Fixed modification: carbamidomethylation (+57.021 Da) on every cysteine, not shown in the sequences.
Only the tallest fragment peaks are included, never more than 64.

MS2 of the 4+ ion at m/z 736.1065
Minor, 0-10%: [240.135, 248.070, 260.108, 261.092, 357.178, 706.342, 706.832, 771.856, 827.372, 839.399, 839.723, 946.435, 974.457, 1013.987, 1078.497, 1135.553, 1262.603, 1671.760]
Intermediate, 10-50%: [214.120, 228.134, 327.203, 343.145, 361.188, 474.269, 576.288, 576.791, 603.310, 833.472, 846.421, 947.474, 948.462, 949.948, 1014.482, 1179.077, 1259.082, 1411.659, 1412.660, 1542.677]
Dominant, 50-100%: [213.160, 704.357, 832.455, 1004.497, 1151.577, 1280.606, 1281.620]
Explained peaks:
  361.188 y3 +GER
  474.269 y4 +I
  603.310 y5 +E
  704.357 y6 +T
  832.455 y7 +K
  947.474 y8 +D
  1004.497 y9 +G
  1151.577 y10 +F
  576.288 y10(2+)
  1280.606 y11 +E
  1411.659 y12 +M
  706.342 y12(2+)
  1542.677 y13 +M
  771.856 y13(2+)
  949.948 y16(2+) +DLQ
  1013.987 y17(2+) +K
  1078.497 y18(2+) +E
  839.399 y21(3+) +CSL
  213.160 b2 +VL
  327.203 b3 +N
  1262.603 y11-H2O
  827.372 y14-NH3(2+)
  1412.660 y24-H2O(2+)
  214.120 NV internal
  228.134 LN internal
  248.070 CS internal
  260.108 VC internal
  261.092 ME internal
  357.178 DLQ internal
  576.791 y10(2+) 13C
  1281.620 y11 13C
Match: VLNVCSLEKDLQMMEFGDKTEIGER (prob. 0.99)
PTMs: only the fixed ones | Theoretical neutral mass: 2940.4031 Da | Share of listed intensity explained: 86% | Backbone bonds with an ion: 17 of 24 | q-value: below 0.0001 | Measured neutral mass: 2940.397 Da

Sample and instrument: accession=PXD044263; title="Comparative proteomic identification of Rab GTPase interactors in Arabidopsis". The biological source of the sample is Arabidopsis thaliana. The sample: strain: Col-0; material: roots; treatment: naphthyl acetic acid; dose: 5 µM; time: 3 days after treatment (17 days growth); medium: 0.3x Murashige and Skoog, 1% sucrose, liquid; extract: anti-GFP co-immunoprecipitation of crosslinked microsomes. The proteins were cleaved with trypsin. MS used: Q Exactive.